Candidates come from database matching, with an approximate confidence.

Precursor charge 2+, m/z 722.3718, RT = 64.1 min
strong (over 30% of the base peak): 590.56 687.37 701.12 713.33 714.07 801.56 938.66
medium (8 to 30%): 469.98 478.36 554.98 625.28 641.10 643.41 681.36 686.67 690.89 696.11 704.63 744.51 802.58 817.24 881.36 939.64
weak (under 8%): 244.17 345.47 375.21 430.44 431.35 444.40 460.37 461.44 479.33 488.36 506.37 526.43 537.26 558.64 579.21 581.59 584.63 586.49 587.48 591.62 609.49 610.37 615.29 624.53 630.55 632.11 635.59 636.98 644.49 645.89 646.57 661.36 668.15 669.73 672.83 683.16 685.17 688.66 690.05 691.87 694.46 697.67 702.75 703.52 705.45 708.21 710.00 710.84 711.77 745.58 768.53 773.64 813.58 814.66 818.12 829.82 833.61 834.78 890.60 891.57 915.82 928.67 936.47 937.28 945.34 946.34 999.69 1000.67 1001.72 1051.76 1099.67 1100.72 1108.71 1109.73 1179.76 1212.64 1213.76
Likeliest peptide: YTAGIHGNE[Carbamidomethyl]VLGR
Confidence in the match: high, 90%
Mods: carbamidomethylation on E9
Molecular formula: C62H98N20O20
Theoretical neutral mass: 1442.7266 Da
Error: +1.7 ppm
Matched intensity: 46%
Protein match: Adipocyte enhancer-binding protein 1 (AEBP1, Q8IUX7)
Protein's organism: Homo sapiens
Order not fixed by the main ion series: G12-R13
Ions assigned:
- y3+, 345.47
- b4-H2O+, 375.21
- y4+, 444.40
- y8++, 469.98
- a5+, 478.36
- b5-H2O+, 488.36
- b5+, 506.37
- y10++, 554.98
- y11++, 590.56
- b6-H2O+, 625.28
- y5+, 630.55
- y12++, 641.10
- b6+, 643.41
- b6+ isotope, 644.49
- p-H2O++, 713.33
- y6+, 744.51
- y6+ isotope, 745.58
- y7+, 801.56
- y7+ isotope, 802.58
- y8+, 938.66
- y8+ isotope, 939.64
- b9+, 1000.67
- b9+ isotope, 1001.72
- y9+, 1051.76
- b10+, 1099.67
- b10+ isotope, 1100.72
- y10+, 1108.71
- y10+ isotope, 1109.73
- y11+, 1179.76
- b11+, 1212.64
- b11+ isotope, 1213.76

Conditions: Material from Homo sapiens was analysed. Sample details: material: carotid atherosclerotic plaque tissue; clinical group: carotid atherosclerosis; method: SDS-PAGE in-gel tryptic digest, label-free LC-MS/MS; fraction: gel band 1. Protease for the digest: trypsin. Fragmentation = CID. The fragment scans are low resolution (about ±0.5 m/z).